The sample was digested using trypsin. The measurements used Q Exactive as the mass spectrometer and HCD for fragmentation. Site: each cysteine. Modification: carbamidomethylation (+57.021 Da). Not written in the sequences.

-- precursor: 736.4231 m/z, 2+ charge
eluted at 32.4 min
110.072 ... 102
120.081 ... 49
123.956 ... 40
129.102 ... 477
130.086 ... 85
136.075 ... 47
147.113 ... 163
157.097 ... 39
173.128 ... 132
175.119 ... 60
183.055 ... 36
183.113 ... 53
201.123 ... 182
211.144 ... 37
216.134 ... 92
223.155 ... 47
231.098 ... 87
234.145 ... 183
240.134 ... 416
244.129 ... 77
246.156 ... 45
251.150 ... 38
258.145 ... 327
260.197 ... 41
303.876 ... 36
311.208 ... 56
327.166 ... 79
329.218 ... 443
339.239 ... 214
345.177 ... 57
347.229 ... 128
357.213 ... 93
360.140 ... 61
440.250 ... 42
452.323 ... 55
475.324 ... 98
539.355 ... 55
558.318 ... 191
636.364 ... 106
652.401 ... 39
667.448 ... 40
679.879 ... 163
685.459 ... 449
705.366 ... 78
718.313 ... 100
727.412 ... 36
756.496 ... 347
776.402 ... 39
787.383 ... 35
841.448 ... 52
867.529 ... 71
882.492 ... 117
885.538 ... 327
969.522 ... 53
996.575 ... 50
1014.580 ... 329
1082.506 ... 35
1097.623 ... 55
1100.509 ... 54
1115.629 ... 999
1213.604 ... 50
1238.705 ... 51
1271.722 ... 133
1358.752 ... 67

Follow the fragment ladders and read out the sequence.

At charge 2+, a precursor m/z of 736.4231 gives a neutral mass of 1470.832 Da.

y series read C-terminus first; origin at water plus a proton (19.018):
y1 147.113: +128.095 = K
y2 234.145: +87.032 = S
y3 347.229: +113.084 = L/I
y4 475.324: +128.095 = K
y6 685.459: +210.135 = a gap (could be L/I + P, in either order)
y7 756.496: +71.037 = A
y8 885.538: +129.042 = E
y9 1014.580: +129.042 = E
y10 1115.629: +101.049 = T
y ion 1271.722: +156.093 = a gap (could be R, or G + V, in either order)
y ion 1358.752: +87.030 = S
What is left from the last y ion to MH+: 113.09 = L/I

b fragments, read from the N-terminus, starting with one proton (1.007):
b2 201.123: +200.116 = a gap (could be L/I + S, or T + V, in either order)
b3 258.145: +57.022 = G
b4 357.213: +99.068 = V
b ion 787.383: +430.170 = a stretch that the mass alone does not identify
b ion 1238.705: +451.322 = a stretch that the mass alone does not identify
Last b ion to whole peptide (MH+, less water): 215.12 = a gap (could be K + S, in either order)

Reading, N- to C-terminus: LSGVTEEA[210.135]KLSK (unresolved stretches are given as masses). Mass does not tell L from I, so L stands for either.

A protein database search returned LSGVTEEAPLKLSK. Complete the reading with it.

210.135 = PL (calculated 210.137)
Total: 1470.829 Da calculated, 1470.832 Da from the precursor.

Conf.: 99%
Fragment annotation: 129.102 -> y1-H2O | 130.086 -> y1-NH3 | 147.113 -> y1 | 157.097 -> internal GV | 173.128 -> a2 | 183.113 -> b2-H2O | 201.123 -> b2 | 211.144 -> internal PL | 216.134 -> y2-H2O | 231.098 -> internal TE | 234.145 -> y2 | 240.134 -> b3-H2O | 244.129 -> internal SGV | 258.145 -> b3 | 329.218 -> y3-H2O | 339.239 -> internal PLK | 345.177 -> internal SGVT | 347.229 -> y3 | 357.213 -> b4 | 360.140 -> internal TEE | 440.250 -> b5-H2O | 452.323 -> internal PLKL | 475.324 -> y4 | 539.355 -> internal PLKLS | 558.318 -> y10 2+ | 636.364 -> y12 2+ | 667.448 -> y6-H2O | 679.879 -> y13 2+ | 685.459 -> y6 | 727.412 -> p-H2O 2+ | 756.496 -> y7 | 787.383 -> b8 | 867.529 -> y8-H2O | 885.538 -> y8 | 996.575 -> y9-H2O | 1014.580 -> y9 | 1097.623 -> y10-H2O | 1115.629 -> y10 | 1238.705 -> b12 | 1271.722 -> y12 | 1358.752 -> y13